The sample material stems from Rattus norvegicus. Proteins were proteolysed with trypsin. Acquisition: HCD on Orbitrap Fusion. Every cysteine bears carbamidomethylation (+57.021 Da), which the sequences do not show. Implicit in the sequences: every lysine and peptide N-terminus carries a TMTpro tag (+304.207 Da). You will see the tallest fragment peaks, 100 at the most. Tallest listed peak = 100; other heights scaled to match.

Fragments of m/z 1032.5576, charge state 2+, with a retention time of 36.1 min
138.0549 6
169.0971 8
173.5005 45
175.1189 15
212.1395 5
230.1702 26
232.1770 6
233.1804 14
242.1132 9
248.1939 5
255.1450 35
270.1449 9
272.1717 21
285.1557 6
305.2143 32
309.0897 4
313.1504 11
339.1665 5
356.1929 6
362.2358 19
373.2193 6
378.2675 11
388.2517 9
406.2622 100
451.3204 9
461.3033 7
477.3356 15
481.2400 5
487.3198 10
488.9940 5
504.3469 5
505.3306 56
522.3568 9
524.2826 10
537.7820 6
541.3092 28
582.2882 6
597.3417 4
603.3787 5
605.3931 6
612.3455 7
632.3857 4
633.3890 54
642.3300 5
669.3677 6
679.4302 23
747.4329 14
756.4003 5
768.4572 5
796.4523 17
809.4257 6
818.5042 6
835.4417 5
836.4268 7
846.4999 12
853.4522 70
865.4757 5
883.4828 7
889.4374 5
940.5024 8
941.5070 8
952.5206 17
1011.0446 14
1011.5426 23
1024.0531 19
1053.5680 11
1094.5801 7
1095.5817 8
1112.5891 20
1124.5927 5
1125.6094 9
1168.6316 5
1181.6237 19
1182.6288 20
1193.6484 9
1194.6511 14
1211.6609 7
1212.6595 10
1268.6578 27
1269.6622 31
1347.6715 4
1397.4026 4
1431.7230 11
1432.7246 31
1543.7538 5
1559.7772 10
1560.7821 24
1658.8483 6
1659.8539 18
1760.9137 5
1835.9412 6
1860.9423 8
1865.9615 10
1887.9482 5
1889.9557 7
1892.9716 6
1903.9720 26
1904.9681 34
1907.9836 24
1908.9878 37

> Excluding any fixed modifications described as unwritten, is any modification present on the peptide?
Negative.

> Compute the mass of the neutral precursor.
2063.101 Da, from (m/z − 1.00728) × 2.

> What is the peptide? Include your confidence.
TVQYSGATVPSGAPATPR
Estimated confidence: confident

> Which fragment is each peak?
169.0971  int AP
175.1189  y_1
242.1132  int PSG
255.1450  y_2-NH3
270.1449  int PAT
272.1717  y_2
305.2143  cleaved tag
313.1504  int PSGA
356.1929  y_3-NH3
373.2193  y_3
378.2675  a_1
406.2622  b_1
477.3356  a_2
481.2400  int PSGAPA
487.3198  b_2-H2O
505.3306  b_2
524.2826  y_5-NH3
541.3092  y_5
605.3931  a_3
612.3455  y_6
633.3890  b_3
669.3677  y_7
756.4003  y_8
768.4572  a_4
796.4523  b_4
835.4417  y_9-H2O
836.4268  y_9-NH3
853.4522  y_9
865.4757  b_5-H2O
883.4828  b_5
940.5024  b_6
941.5070  b_6 isotope
952.5206  y_10
1011.5426  b_7
1053.5680  y_11
1094.5801  b_8-H2O
1095.5817  b_8-H2O isotope
1112.5891  b_8
1181.6237  y_13
1182.6288  y_13 isotope
1193.6484  b_9-H2O
1211.6609  b_9
1212.6595  b_9 isotope
1268.6578  y_14
1269.6622  y_14 isotope
1431.7230  y_15
1559.7772  y_16
1658.8483  y_17

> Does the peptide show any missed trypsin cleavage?
There are none.